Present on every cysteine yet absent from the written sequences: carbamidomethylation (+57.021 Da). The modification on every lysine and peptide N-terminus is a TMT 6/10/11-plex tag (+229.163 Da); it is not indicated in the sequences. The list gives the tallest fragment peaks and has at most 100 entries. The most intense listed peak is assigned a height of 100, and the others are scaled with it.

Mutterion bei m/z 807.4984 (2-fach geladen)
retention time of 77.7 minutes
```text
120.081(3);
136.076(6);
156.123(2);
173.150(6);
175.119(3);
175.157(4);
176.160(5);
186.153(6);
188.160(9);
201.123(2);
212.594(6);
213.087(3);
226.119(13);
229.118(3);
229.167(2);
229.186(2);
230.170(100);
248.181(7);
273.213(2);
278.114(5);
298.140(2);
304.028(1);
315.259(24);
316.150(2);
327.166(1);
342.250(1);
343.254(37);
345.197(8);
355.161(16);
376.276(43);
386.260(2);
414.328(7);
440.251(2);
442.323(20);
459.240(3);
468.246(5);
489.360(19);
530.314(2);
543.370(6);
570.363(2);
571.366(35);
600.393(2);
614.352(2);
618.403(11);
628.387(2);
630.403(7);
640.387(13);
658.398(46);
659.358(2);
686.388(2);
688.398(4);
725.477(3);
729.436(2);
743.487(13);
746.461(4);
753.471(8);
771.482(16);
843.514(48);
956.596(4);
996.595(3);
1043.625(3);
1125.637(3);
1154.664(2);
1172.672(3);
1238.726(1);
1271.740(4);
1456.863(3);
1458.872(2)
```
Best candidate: LVESLPQEIK
Chance of being right: 0.99
Modifications: only the fixed ones
Monoisotopic mass: 1612.9806 Da
Precursor error: +1.0 ppm
Intensity explained: 82%
Cleavages seen: 9 of 9
Taxon: Mus musculus
Order taken from the database: none
Peak assignments: 230.17 cleaved tag; 843.51 y(5); 658.40 b(4); 376.28 y(1); 343.25 b(1); 571.37 b(3); 315.26 a(1); 442.32 b(2); 489.36 y(2); 355.16 internal PQE; 771.48 b(5); 640.39 b(4)-H2O; 743.49 a(5); 226.12 internal PQ; 618.40 y(3); 753.47 b(5)-H2O; 630.40 a(4); 414.33 a(2); 543.37 a(3); 468.25 internal LPQE; 746.46 y(4); 956.60 y(6); 1271.74 y(9); 1172.67 y(8); 1043.63 y(7); 996.60 b(7); 1125.64 b(8); 229.12 internal VE; 600.39 y(3)-H2O; 729.44 y(4)-NH3; 298.14 internal VES-H2O; 316.15 internal VES; 201.12 internal SL; 1154.66 y(8)-H2O; 1238.73 b(9)

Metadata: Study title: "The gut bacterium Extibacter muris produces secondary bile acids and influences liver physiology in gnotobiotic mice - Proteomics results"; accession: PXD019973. Species: Mus musculus. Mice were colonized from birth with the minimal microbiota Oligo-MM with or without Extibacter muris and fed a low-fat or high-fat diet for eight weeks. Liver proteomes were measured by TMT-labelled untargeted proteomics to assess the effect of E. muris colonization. Conditions of this sample: material: liver. The protease used was trypsin. What were the spectra measured on? Q Exactive HF.